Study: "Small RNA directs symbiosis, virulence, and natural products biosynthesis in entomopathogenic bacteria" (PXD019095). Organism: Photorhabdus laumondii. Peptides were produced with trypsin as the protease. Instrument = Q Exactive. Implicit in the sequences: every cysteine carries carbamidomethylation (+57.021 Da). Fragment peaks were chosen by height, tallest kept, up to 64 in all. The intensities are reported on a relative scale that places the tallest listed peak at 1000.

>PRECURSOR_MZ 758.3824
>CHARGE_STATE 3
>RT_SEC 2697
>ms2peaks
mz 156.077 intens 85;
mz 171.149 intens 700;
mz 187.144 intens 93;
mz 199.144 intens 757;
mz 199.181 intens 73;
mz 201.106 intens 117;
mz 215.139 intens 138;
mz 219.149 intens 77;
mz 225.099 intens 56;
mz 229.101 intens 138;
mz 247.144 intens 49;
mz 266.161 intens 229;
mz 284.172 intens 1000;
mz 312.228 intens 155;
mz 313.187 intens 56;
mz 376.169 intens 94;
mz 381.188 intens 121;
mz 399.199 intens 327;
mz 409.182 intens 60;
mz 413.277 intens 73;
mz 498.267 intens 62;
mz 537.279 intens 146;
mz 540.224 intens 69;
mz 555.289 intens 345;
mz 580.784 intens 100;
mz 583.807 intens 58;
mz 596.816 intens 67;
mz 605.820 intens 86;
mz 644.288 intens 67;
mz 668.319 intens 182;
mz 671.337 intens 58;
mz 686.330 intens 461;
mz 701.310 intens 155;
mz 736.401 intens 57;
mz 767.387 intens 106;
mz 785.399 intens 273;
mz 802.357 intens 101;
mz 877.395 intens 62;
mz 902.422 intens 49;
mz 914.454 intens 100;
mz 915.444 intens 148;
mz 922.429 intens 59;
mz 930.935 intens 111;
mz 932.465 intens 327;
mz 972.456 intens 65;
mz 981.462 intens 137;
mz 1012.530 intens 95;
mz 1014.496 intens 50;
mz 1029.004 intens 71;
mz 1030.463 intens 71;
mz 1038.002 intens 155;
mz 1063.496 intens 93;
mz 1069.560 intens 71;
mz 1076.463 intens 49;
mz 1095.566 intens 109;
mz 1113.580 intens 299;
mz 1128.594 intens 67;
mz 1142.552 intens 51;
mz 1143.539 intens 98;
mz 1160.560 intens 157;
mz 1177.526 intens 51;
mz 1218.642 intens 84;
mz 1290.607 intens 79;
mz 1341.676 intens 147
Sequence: VVLTGPSKDDTPMFVMGVN[Deamidated]HK
Match probability: 99%
Mods: deamidation on N19
Chemical formula: C100H161N25O31S2
Calculated mass: 2272.1232 Da
Backbone bonds with an ion: 14 of 20
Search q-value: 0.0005
Protein match: Glyceraldehyde-3-phosphate dehydrogenase (gapA, A0A6L9JG18)
Fragment ions:
171.149	a2
187.144	internal LT-CO
199.144	b2
201.106	internal PM-CO
215.139	internal LT
219.149	internal FV-CO
229.101	internal PM
247.144	internal FV
266.161	y2-H2O
284.172	y2
312.228	b3
313.187	internal PSK
376.169	internal PMF
381.188	y3-H2O
399.199	y3
409.182	internal GVN[Deamidated]H
413.277	b4
498.267	y4
555.289	y5
580.784	y10 2+
596.816	b12-H2O 2+
605.820	b12 2+
644.288	internal PSKDDT
671.337	b13 2+
686.330	y6
785.399	y7
902.422	y16 2+
915.444	y8-NH3
922.429	y17-NH3 2+
930.935	y17 2+
932.465	y8
972.456	y18-H2O 2+
981.462	y18 2+
1012.530	b10
1029.004	y19-H2O 2+
1038.002	y19 2+
1095.566	b11-H2O
1113.580	b11
1143.539	y10-NH3
1160.560	y10
1341.676	b13